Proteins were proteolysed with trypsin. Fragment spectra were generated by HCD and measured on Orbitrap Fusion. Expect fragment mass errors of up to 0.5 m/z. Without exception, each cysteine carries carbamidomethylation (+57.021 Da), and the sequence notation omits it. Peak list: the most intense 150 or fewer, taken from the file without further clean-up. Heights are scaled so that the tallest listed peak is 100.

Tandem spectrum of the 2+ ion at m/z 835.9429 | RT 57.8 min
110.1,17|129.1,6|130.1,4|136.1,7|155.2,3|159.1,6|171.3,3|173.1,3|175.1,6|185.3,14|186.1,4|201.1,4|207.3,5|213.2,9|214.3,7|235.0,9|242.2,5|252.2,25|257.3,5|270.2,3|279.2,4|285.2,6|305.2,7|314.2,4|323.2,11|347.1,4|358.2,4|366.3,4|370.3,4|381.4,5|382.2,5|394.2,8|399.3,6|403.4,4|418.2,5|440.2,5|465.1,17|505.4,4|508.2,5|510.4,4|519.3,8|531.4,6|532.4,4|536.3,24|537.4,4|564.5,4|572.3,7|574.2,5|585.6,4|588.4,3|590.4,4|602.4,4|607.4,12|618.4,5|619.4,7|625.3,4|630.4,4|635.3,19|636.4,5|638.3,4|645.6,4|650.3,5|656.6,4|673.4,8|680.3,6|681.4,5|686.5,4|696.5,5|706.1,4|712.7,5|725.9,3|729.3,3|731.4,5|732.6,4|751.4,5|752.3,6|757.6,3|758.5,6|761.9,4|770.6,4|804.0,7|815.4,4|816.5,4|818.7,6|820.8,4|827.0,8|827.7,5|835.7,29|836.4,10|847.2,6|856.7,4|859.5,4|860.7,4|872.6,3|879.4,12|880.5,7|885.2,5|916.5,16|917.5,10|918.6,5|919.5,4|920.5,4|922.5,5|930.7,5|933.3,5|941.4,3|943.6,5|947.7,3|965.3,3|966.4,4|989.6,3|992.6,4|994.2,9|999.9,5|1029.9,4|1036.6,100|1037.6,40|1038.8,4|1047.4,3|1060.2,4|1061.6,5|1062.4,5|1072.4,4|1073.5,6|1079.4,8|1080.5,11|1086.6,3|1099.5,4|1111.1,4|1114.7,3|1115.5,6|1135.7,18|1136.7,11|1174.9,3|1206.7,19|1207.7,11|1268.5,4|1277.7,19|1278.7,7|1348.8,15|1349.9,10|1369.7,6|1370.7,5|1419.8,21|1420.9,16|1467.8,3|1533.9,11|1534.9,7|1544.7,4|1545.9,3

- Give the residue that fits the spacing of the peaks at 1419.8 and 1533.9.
  The gap is 114.1, which matches asparagine (N), residue mass 114.0.

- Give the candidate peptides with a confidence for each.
  1) HNAAAAVPFFGGGSVLR (99%)

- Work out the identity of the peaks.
  175.1 = y1; 235.0 = b2-NH3; 252.2 = b2; 270.2 = y2-H2O; 305.2 = b3-H2O; 323.2 = b3; 370.3 = y3-NH3; 394.2 = b4; 465.1 = b5; 531.4 = y5; 536.3 = b6; 537.4 = b6 M+1; 588.4 = y6; 607.4 = a7; 618.4 = b7-NH3; 635.3 = b7; 636.4 = b7 M+1; 879.4 = b9; 880.5 = b9 M+1; 922.5 = y9-NH3; 1036.6 = y10; 1037.6 = y10 M+1; 1135.7 = y11; 1136.7 = y11 M+1; 1206.7 = y12; 1207.7 = y12 M+1; 1277.7 = y13; 1278.7 = y13 M+1; 1348.8 = y14; 1349.9 = y14 M+1; 1419.8 = y15; 1420.9 = y15 M+1; 1533.9 = y16; 1534.9 = y16 M+1